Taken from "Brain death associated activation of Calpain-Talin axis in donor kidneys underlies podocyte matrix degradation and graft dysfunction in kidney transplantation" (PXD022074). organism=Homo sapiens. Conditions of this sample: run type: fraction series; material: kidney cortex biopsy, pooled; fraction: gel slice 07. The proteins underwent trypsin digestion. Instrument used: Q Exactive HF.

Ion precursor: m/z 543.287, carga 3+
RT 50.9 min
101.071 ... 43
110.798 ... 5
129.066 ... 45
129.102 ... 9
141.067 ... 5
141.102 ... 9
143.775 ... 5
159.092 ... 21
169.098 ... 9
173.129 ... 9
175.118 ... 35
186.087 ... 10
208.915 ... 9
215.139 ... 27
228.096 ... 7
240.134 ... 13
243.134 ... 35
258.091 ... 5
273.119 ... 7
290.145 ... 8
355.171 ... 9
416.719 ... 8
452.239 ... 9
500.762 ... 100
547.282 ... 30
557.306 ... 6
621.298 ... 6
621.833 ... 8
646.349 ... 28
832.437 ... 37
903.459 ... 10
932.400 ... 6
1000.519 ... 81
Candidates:
  GAGSLELPAWVKEDR [firm]
Chemical formula: C72H114N20O23
Calculated monoisotopic mass: 1626.8366 Da
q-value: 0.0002
Protein's organism: Homo sapiens
Stretches of unproven order: G1-A2, K12-E13
Peak assignments:
175.118: y1
290.145: y2
547.282: y4
646.349: y5
832.437: y6
416.719: y6^2
903.459: y7
452.239: y7^2
1000.519: y8
500.762: y8^2
557.306: y9^2
621.833: y10^2
129.066: b2
186.087: b3
273.119: b4
101.071: a2
141.102: int PA-CO
169.098: int PA
215.139: int LE-CO
243.134: int LE
159.092: immonium W